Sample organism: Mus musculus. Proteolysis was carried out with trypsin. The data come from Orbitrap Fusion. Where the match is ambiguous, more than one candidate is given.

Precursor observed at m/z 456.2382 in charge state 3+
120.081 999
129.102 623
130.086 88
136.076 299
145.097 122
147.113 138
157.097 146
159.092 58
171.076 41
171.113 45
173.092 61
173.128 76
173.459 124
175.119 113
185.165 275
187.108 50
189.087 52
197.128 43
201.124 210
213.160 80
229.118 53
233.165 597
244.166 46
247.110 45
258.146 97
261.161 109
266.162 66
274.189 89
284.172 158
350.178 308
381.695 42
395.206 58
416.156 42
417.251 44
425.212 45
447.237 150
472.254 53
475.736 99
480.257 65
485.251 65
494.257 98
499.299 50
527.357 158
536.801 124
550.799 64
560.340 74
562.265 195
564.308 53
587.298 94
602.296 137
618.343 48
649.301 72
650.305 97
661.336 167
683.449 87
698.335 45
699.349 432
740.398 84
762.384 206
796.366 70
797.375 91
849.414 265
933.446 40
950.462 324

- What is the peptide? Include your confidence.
  FLGVTSTVDYHK
Posterior probability: 0.99
Alternative assignments: none

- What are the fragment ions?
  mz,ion
120.081,imm F
129.102,y1-18
233.165,a2
950.462,y8
136.076,imm Y
849.414,y7
201.124,VT internal
762.384,y6
562.265,y4
661.336,y5
284.172,y2
447.237,y3
157.097,GV internal
147.113,y1
261.161,b2
475.736,y8^2
258.146,GVT internal
130.086,y1-17
173.128,VT-28 internal
266.162,y2-18
189.087,TS internal
425.212,y7^2
171.113,LG internal
417.251,b4
381.695,y6^2
416.156,DYH internal
171.076,TS-18 internal
933.446,y8-17